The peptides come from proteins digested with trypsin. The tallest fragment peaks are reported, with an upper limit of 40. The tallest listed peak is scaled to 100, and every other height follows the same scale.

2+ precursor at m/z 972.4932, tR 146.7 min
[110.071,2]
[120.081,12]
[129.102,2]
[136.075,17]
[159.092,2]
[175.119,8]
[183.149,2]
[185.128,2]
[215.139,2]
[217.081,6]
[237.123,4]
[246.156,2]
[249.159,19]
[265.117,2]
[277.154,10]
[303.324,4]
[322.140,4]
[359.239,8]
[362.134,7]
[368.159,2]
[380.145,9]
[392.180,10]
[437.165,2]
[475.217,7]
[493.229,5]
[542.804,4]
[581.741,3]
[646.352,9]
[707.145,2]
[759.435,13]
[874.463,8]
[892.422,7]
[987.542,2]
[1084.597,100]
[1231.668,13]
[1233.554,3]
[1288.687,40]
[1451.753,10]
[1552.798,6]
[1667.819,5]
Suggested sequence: LYDTYGFPLDLTADIAR, 0.99
Molecular formula: C90H134N20O28
Monoisotopic mass: 1942.9676 Da
Explained intensity: 93%
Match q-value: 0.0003
Precursor neutral mass: 1942.972 Da
Fragment matches: {"175.119": "y1+ +R", "246.156": "y2+ +A", "359.239": "y3+ +I", "646.352": "y6+ +TAD", "759.435": "y7+ +L", "874.463": "y8+ +D", "987.542": "y9+ +L", "1084.597": "y10+ +P", "542.804": "y10++", "1231.668": "y11+ +F", "1288.687": "y12+ +G", "1451.753": "y13+ +Y", "1552.798": "y14+ +T", "1667.819": "y15+ +D", "277.154": "b2+ +LY", "392.180": "b3+ +D", "493.229": "b4+ +T", "475.217": "b4-H2O+", "249.159": "a2+", "185.128": "int. IA", "215.139": "int. LT", "217.081": "int. DT", "237.123": "int. TY-CO", "265.117": "int. TY", "322.140": "int. TYG", "362.134": "int. YDT-H2O", "368.159": "int. YGF", "380.145": "int. YDT", "437.165": "int. DTYG", "120.081": "imm. F", "136.075": "imm. Y"}